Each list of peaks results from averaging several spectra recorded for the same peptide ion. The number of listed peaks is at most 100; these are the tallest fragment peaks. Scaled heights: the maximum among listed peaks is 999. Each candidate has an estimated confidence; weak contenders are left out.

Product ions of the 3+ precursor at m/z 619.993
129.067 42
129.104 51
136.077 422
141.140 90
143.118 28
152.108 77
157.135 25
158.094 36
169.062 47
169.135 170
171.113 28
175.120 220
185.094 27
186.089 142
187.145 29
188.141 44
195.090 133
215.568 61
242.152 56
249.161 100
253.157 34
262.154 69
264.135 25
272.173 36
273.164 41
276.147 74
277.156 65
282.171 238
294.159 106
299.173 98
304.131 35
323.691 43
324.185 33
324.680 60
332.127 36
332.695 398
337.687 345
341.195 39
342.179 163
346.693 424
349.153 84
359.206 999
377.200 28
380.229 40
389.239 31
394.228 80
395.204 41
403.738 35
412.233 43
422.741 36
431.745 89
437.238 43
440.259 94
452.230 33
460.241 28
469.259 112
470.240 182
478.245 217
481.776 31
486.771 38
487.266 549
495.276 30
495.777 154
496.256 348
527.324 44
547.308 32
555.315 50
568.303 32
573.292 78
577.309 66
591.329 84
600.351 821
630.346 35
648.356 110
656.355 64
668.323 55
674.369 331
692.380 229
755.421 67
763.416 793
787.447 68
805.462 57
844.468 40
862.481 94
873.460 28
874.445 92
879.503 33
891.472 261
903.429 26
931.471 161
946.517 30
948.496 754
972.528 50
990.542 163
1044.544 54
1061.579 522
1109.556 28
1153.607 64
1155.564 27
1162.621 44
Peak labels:
* 175.120 = y1
* 262.154 = y2
* 359.206 = y3
* 487.266 = y4
* 600.351 = y5
* 763.416 = y6
* 891.472 = y7
* 948.496 = y8
* 1061.579 = y9
* 1162.621 = y10
* 195.090 = b2
* 294.159 = b3
* 395.204 = b4
* 158.094 = y1-NH3
* 341.195 = y3-H2O
* 342.179 = y3-NH3
* 469.259 = y4-H2O
* 470.240 = y4-NH3
* 873.460 = y7-H2O
* 874.445 = y7-NH3
* 437.238 = y7-H2O^2+
* 931.471 = y8-NH3
* 276.147 = b3-H2O
* 377.200 = b4-H2O
* 143.118 = int LG-CO
* 171.113 = int LG
* 185.094 = int PS
* 186.089 = int GQ
* 242.152 = int LQ
* 249.161 = int YL-CO
* 277.156 = int YL
* 299.173 = int LGQ
* 349.153 = int GQY
* 136.077 = imm Y
Possible sequences: {"HGVTM(cam)LTLGQYLQPSR": "99%"}
Modified residues: carbamidomethylation on M5
Molecular formula: C81H132N24O24S
Calculated monoisotopic mass: 1856.9567 Da
From protein: Lipoyl synthase (lipA, P60716)
Position in protein: 255-270
Residues whose order the peaks leave open: H1-G2, M5-L6

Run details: The sample was taken from Escherichia coli. Fragmentation by HCD.